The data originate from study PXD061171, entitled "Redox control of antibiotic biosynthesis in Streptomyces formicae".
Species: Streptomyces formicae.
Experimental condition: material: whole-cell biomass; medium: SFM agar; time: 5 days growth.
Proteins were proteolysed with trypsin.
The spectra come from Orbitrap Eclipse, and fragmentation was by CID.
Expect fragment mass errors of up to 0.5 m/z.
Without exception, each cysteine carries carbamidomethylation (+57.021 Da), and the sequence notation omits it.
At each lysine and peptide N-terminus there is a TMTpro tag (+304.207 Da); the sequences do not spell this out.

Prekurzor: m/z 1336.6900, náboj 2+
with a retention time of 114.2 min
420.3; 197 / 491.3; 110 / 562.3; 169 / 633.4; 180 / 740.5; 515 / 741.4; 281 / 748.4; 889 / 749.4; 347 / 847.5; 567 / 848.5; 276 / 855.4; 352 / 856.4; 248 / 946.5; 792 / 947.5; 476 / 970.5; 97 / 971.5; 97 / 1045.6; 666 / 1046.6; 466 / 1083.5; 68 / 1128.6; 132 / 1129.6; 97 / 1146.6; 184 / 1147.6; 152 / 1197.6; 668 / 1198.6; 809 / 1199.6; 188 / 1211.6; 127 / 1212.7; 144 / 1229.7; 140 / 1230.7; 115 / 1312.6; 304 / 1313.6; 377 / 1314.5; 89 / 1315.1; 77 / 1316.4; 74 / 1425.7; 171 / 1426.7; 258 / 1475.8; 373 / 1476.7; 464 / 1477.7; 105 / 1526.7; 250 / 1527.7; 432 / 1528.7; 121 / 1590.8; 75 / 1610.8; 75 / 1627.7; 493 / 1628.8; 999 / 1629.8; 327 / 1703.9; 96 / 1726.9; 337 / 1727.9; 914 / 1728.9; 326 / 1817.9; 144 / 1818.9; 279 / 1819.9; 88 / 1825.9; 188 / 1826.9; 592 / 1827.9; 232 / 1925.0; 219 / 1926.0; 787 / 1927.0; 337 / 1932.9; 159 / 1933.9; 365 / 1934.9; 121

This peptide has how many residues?
Length: 22 residues.

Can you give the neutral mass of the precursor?
2671.365 Da, the result of (m/z minus 1.00728) times 2.

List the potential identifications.
1. DAAADVVVTTIDNLDDASIFFR, 0.99

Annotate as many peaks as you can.
m/z 420.3: b1
m/z 491.3: b2
m/z 562.3: b3
m/z 633.4: b4
m/z 740.5: y6
m/z 741.4: y6 13C
m/z 748.4: b5
m/z 749.4: b5 13C
m/z 847.5: b6
m/z 848.5: b6 13C
m/z 855.4: y7
m/z 856.4: y7 13C
m/z 946.5: b7
m/z 947.5: b7 13C
m/z 970.5: y8
m/z 1045.6: b8
m/z 1046.6: b8 13C
m/z 1083.5: y9
m/z 1128.6: b9-18
m/z 1129.6: b9-18 13C
m/z 1146.6: b9
m/z 1147.6: b9 13C
m/z 1197.6: y10
m/z 1229.7: b10-18
m/z 1230.7: b10-18 13C
m/z 1312.6: y11
m/z 1425.7: y12
m/z 1475.8: b12
m/z 1526.7: y13
m/z 1610.8: y14-17
m/z 1627.7: y14
m/z 1726.9: y15
m/z 1817.9: b15
m/z 1825.9: y16
m/z 1925.0: y17
m/z 1932.9: b16

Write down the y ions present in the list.
y6, y7, y8, y9, y10, y11, y12, y13, y14, y15, y16 and y17.